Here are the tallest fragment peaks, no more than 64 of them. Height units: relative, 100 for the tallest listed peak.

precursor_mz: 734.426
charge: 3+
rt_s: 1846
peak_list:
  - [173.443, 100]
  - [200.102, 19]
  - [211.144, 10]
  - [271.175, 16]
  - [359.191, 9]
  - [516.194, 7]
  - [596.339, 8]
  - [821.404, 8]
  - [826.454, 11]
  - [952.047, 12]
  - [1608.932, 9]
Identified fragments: y3 +PDK 359.191, y8 826.454, y18(2+) 952.047, b3 +AAG 200.102
Peptide matches:
1. AAGVPLIVAINKIDKPGANPDK | 60%
2. another sequence or form | 40%

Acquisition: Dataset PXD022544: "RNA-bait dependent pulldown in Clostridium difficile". This sample is of Clostridioides difficile 630 origin. Sample details: strain: 630; material: cell lysate; extract: RNA-bait pull-down eluate (streptavidin beads). Digestion: trypsin. Fragmentation by HCD; spectra measured on Orbitrap Fusion.